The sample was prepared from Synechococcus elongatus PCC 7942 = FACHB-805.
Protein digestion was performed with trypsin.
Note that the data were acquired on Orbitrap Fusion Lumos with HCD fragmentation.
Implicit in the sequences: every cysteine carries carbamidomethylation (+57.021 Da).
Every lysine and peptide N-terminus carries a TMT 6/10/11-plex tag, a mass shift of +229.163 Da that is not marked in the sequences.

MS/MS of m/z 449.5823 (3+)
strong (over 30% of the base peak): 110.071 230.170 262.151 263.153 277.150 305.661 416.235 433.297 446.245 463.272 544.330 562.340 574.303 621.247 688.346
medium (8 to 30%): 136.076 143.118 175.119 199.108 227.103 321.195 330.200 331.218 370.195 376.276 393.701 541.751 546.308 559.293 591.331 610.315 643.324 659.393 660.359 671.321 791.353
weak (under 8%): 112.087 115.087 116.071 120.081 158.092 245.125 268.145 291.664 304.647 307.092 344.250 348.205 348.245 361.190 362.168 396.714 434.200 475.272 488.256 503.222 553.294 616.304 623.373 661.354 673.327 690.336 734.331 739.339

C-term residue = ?
Lysine, K.

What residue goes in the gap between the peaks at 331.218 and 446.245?
The observed gap, 115.027, agrees with the residue mass of aspartate (D), 115.027.

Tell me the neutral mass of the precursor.
(m/z − 1.00728) × 3 = 1345.725 Da.

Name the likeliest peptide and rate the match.
TDQNPEGK, 99%

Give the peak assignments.
  433.297 y2
  446.245 b2
  574.303 b3
  562.340 y3
  688.346 b4
  544.330 y3-H2O
  230.170 whole tag
  659.393 y4
  330.200 y4^2
  546.308 a3
  660.359 a4
  331.218 b1
  321.195 y4-H2O^2
  376.276 y1
  671.321 b4-NH3
  661.354 a4 M+1